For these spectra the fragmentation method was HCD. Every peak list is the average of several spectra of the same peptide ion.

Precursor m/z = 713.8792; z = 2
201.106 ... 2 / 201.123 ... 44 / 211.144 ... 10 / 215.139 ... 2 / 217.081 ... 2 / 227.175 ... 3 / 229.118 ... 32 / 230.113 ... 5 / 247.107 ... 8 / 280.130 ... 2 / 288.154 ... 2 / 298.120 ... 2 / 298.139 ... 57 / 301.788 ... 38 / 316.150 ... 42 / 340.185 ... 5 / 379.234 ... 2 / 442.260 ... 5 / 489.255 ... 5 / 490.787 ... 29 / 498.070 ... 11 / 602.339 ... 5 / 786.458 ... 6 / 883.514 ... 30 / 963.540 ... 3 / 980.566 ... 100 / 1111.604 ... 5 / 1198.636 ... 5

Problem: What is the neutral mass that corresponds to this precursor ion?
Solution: 1425.744 Da, obtained as 2 × (m/z − 1.00728).

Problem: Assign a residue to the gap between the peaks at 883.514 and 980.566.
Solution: That is a gap of 97.052, so it matches proline (P) (residue mass 97.053).

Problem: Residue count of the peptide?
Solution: Number of residues: 12.

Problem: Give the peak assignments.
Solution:
m/z 489.26: y3 +QWR
m/z 602.34: y4 +I
m/z 786.46: y6 +AL
m/z 883.51: y7 +P
m/z 442.26: y7^2
m/z 980.57: y8 +P
m/z 490.79: y8^2
m/z 1111.60: y9 +M
m/z 1198.64: y10 +S
m/z 229.12: b2 +DL
m/z 316.15: b3 +S
m/z 963.54: y8-NH3
m/z 298.14: b3-H2O
m/z 201.12: a2
m/z 288.15: a3
m/z 227.18: LI internal
m/z 379.23: PPAL internal

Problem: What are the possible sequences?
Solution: DLSMPPALIQWR 0.99

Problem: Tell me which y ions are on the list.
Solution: y3, y4, y6, y7, y8, y9 and y10.

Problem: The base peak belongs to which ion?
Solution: Peak m/z 980.566 -> y8: the last 8 residues (PPALIQWR), charge 1+.

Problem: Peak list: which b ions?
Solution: b2 and b3.

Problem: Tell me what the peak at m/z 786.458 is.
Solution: The peak at m/z 786.458 comes from y6, that is, the last 6 residues (ALIQWR), charge 1+.